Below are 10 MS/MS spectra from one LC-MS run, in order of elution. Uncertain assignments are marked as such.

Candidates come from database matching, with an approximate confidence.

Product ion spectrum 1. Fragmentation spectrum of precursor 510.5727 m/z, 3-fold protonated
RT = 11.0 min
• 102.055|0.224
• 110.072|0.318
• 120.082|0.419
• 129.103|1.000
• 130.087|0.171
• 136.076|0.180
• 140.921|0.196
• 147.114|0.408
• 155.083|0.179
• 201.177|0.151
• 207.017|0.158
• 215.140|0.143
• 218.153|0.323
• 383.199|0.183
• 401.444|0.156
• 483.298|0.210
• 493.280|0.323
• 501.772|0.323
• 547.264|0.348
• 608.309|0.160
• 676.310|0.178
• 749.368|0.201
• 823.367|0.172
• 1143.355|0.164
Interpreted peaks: no assignments
Sequences that fit: no peptide assigned

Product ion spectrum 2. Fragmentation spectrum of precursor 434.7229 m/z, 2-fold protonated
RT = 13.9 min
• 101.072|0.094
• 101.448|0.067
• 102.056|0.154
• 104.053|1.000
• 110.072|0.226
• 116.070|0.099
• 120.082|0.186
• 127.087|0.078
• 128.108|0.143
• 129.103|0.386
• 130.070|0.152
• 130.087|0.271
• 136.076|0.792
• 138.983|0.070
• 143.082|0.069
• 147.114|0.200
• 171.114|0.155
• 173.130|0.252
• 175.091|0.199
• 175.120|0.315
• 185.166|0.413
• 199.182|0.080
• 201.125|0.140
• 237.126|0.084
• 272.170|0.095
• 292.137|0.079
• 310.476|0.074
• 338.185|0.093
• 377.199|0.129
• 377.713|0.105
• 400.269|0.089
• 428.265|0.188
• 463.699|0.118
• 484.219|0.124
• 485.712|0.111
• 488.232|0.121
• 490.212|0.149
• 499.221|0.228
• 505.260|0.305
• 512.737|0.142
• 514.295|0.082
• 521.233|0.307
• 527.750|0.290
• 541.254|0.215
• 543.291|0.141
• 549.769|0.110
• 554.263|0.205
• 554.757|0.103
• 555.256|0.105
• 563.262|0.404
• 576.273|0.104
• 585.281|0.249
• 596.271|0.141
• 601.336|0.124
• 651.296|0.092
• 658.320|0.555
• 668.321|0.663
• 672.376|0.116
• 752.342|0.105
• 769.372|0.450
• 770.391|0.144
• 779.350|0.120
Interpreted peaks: {"175.120": "y1 +R", "377.199": "y3 +AM", "505.260": "y4 +Q", "668.321": "y5 +Y", "769.372": "y6 +T", "201.125": "b2 +VT", "488.232": "y4-NH3", "651.296": "y5-NH3", "752.342": "y6-NH3", "173.130": "a2", "101.072": "imm. Q", "104.053": "imm. M", "136.076": "imm. Y"}
Sequences that fit: {"VTYQAMR": "90%"}
Mass error: +4.6 ppm
Protein: Glutamate--tRNA ligase, mitochondrial (MSE1, P48525)
Taxon: Saccharomyces cerevisiae

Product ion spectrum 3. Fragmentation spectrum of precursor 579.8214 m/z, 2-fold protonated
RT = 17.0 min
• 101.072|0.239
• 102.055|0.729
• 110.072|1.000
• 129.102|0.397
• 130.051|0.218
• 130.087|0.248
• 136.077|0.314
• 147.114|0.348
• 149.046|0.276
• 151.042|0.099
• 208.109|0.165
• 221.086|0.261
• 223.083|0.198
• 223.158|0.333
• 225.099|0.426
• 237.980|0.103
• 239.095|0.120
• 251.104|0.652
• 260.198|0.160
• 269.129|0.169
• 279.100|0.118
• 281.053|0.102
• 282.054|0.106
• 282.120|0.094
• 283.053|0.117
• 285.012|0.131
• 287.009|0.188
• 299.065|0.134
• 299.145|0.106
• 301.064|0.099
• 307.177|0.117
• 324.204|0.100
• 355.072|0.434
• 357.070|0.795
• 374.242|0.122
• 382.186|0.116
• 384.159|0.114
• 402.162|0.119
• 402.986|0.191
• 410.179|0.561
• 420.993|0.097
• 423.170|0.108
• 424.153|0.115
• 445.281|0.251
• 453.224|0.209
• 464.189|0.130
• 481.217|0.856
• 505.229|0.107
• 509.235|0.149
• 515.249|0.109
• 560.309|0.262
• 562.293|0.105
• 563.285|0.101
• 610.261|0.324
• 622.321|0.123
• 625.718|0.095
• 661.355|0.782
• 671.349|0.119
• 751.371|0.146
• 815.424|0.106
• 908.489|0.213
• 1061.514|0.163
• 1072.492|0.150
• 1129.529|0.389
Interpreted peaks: no assignments
Sequences that fit: no reliable match

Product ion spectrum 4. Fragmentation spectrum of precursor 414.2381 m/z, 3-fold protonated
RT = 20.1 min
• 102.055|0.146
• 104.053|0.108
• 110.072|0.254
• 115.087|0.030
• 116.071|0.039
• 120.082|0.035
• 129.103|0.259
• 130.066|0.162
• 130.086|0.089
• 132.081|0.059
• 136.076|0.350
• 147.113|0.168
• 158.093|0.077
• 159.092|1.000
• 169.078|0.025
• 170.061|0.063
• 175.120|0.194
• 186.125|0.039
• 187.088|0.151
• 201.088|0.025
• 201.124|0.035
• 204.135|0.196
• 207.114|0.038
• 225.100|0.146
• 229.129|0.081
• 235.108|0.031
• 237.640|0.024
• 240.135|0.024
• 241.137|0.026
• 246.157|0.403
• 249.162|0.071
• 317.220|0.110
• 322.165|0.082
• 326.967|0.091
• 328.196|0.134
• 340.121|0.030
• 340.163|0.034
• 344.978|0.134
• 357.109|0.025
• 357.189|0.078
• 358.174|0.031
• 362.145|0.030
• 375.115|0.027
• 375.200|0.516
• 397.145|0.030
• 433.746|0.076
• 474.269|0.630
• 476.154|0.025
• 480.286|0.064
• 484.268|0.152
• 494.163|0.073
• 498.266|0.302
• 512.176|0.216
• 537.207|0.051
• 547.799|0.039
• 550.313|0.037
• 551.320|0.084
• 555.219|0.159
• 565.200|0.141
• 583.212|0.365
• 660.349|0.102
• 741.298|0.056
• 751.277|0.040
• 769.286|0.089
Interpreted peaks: no assignments
Sequences that fit: none found

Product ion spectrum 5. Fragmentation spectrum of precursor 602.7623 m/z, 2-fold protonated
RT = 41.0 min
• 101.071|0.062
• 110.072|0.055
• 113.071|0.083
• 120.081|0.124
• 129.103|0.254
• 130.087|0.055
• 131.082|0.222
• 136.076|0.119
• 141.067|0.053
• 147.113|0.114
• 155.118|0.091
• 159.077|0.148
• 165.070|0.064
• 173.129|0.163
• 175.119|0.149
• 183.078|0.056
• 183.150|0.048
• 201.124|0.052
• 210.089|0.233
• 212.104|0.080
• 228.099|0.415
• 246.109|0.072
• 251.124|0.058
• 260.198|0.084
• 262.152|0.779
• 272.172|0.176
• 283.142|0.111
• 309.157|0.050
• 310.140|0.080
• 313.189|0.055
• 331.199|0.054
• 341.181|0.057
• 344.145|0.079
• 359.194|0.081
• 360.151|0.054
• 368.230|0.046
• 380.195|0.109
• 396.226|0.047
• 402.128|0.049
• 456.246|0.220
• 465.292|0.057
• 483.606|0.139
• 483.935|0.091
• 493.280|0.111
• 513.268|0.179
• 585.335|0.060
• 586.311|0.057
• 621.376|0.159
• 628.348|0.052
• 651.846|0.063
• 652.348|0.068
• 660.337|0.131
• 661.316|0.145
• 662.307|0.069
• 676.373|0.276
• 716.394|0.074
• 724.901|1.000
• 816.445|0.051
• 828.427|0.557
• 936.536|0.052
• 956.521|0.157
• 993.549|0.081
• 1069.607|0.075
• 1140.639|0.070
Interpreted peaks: no assignments
Sequences that fit: unassigned

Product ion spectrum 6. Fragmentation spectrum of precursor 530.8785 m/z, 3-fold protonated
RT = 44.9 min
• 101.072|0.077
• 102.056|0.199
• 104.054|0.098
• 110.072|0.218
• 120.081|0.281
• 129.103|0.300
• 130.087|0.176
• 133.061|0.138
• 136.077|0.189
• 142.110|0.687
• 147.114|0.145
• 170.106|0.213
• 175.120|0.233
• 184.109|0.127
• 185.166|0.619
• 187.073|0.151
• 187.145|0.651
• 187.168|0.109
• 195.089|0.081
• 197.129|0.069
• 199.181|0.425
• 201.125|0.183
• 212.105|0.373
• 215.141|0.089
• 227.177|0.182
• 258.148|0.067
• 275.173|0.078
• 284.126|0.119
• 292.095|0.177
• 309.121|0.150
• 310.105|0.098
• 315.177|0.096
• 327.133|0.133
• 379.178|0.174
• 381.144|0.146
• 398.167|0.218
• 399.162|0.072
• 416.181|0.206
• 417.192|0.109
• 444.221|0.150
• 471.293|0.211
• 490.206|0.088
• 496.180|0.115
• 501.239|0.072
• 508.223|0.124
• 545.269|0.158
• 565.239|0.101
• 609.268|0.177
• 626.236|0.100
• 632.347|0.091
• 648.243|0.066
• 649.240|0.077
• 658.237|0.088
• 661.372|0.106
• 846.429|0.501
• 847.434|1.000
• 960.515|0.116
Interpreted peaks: no assignments
Sequences that fit: unidentified

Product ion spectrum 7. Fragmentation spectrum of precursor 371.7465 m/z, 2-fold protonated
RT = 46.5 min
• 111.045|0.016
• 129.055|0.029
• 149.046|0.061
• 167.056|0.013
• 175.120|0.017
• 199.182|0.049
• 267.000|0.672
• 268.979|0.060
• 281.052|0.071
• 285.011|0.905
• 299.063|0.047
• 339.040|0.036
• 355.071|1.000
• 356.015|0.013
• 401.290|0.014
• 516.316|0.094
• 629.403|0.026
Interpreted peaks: no assignments
Sequences that fit: not identified

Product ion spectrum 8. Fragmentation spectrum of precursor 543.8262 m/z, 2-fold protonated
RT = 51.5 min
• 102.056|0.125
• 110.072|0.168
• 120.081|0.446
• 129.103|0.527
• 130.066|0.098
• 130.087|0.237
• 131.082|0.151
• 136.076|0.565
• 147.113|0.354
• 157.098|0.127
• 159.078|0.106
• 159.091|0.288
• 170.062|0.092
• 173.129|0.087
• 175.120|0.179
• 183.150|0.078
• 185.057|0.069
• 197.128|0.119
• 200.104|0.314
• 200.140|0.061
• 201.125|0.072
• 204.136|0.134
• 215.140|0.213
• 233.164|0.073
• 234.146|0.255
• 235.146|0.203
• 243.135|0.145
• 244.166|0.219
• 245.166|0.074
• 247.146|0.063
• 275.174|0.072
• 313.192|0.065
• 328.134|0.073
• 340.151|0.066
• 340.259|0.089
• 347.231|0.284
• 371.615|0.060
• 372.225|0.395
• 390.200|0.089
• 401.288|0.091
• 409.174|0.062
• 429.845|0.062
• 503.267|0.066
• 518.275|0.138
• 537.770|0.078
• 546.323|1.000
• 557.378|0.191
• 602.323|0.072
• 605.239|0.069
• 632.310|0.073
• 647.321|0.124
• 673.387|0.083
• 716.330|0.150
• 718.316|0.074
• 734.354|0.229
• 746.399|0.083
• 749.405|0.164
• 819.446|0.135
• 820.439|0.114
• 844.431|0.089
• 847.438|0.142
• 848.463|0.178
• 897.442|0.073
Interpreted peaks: {"147.113": "y1 +K", "204.136": "y2 +G", "275.174": "y3 +A", "372.225": "y4 +P", "503.267": "y5 +M", "129.103": "y1-H2O", "130.087": "y1-NH3"}
Sequences that fit: {"KLKDVMPAGK": "90%"}
Mass error: +10.2 ppm
Protein: L-2-aminoadipate reductase (LYS2, P07702)
Taxon: Saccharomyces cerevisiae

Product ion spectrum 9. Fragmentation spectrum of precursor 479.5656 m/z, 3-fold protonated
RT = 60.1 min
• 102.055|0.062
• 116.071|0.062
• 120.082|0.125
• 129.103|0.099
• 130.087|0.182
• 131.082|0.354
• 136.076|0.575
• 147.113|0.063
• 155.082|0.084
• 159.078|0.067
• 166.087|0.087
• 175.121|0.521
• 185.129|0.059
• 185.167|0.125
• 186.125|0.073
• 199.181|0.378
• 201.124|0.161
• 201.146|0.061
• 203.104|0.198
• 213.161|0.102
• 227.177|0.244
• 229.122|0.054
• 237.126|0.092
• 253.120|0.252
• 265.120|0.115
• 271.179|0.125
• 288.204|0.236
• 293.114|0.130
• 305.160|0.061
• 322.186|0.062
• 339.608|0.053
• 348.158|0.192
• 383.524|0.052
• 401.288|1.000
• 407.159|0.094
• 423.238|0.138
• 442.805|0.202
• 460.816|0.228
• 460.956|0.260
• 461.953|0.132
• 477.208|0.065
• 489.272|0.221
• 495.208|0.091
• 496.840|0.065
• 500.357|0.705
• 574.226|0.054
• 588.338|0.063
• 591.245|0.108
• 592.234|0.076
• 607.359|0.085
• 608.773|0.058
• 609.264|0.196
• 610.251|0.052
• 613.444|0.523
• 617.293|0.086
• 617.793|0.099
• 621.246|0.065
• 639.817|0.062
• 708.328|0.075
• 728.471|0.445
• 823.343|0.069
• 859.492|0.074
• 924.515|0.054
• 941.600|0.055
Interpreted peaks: no assignments
Sequences that fit: no peptide assigned

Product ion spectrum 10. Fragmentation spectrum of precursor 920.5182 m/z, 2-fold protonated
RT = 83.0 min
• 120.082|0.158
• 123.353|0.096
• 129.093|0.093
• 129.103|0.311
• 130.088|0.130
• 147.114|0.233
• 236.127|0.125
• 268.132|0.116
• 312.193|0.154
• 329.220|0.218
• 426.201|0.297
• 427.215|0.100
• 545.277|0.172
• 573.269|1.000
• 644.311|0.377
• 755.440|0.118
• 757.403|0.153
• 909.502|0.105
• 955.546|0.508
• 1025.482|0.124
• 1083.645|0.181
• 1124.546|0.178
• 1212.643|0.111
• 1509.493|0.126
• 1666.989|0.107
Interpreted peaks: no assignments
Sequences that fit: none found

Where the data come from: Sample source (organism): Saccharomyces cerevisiae. The sample: material: mitochondria; genotype: wild type; method: Orbitrap Exploris 480, DDA positive mode. Protease for the digest: trypsin. Fragmentation type: HCD.